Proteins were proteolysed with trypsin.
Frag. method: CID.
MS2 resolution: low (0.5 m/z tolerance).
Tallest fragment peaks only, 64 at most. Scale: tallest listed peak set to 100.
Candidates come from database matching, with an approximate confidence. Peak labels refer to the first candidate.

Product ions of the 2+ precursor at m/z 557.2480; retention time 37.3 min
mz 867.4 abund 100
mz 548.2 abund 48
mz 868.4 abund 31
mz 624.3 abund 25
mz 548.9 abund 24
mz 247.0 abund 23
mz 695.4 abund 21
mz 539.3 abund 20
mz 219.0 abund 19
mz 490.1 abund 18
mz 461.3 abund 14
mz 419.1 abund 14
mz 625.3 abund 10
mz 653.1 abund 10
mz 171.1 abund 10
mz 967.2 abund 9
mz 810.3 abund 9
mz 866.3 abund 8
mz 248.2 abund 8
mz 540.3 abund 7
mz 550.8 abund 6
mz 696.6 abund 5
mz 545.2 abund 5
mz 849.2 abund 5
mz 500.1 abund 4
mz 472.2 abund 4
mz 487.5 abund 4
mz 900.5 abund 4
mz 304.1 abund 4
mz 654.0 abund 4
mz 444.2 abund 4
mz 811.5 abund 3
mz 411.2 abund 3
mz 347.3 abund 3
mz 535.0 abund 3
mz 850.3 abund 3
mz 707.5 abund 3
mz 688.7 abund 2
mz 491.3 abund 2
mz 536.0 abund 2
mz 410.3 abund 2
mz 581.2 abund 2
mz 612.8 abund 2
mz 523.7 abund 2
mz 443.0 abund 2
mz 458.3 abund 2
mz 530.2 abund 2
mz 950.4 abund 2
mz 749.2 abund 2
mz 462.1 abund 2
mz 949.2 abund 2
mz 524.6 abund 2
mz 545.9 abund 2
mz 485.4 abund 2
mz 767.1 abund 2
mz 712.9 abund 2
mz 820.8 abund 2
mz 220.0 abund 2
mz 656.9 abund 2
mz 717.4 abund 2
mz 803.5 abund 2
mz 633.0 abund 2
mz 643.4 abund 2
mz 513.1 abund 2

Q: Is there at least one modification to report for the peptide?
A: Negative.

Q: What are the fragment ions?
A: y(3) 347.3 | y(4) 461.3 | y(5) 624.3 | y(6) 695.4 | y(7) 810.3 | y(8) 867.4 | b(2) 247.0 | b(3) 304.1 | b(4) 419.1 | b(5) 490.1 | b(6) 653.1 | b(8) 866.3 | b(9) 967.2 | y(4)-NH3 444.2 | b(5)-H2O 472.2 | b(7)-H2O 749.2 | b(8)-NH3 849.2 | a(2) 219.0 | p-H2O²⁺ 548.2 | b(5) M+1 491.3 | y(5) M+1 625.3 | b(6) M+1 654.0 | y(7) M+1 811.5 | y(8) M+1 868.4

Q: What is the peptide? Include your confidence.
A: DMGDAYNVTK
Match confidence: 0.99

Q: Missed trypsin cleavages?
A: There are none.

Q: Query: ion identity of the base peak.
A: Assignment for m/z 867.4: y(8), i.e. the last 8 residues (GDAYNVTK), charge 1+.